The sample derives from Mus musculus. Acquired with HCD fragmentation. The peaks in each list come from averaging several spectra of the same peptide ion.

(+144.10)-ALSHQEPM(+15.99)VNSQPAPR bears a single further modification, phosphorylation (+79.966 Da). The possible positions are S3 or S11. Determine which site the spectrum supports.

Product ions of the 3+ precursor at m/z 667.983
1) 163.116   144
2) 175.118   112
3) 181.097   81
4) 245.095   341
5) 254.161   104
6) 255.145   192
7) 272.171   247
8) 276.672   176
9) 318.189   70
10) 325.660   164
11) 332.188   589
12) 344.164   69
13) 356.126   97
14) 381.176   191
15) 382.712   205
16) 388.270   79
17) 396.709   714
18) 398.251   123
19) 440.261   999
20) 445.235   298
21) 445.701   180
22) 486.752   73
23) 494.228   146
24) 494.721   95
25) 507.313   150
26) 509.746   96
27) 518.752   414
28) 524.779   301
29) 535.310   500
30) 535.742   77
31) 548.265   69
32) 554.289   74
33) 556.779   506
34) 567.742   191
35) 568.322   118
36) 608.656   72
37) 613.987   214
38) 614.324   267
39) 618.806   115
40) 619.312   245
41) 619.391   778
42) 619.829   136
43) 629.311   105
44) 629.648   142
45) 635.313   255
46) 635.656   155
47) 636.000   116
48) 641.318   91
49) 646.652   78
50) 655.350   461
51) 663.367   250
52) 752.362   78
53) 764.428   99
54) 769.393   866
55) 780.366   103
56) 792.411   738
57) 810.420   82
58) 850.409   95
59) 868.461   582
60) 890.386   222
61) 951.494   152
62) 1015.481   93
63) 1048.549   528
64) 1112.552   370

Agreement with y10++ at 556.779, y7 at 769.393 and y8 at 868.461 is found for S3 but not for S11. S3 is the modified position, so the peptide reads (+144.10)-ALS(+79.97)HQEPM(+15.99)VNSQPAPR.

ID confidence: almost certain
Annotated peaks: y1 = 175.118, internal PM(+15.99) = 245.095, y2-H2O = 254.161, y2-NH3 = 255.145, y2 = 272.171, b5-H3PO4++ = 332.188, internal PM(+15.99)V = 344.164, b5++ = 381.176, b6-H3PO4++ = 396.709, b3-H3PO4 = 398.251, y4 = 440.261, b7-H3PO4++ = 445.235, b6++ = 445.701, b7++ = 494.228, b8-H3PO4++ = 518.752, y10-CH4SO++ = 524.779, b4-H3PO4 = 535.310, y10-NH3++ = 548.265, y10++ = 556.779, b8++ = 567.742, y5 = 568.322, parent-CH4SO+++ = 646.652, y6 = 655.350, b5-H3PO4 = 663.367, y7-NH3 = 752.362, y7 = 769.393, b6-H3PO4 = 792.411, y8 = 868.461, b6 = 890.386, y9-CH4SO = 951.494, y10-CH4SO = 1048.549, y10 = 1112.552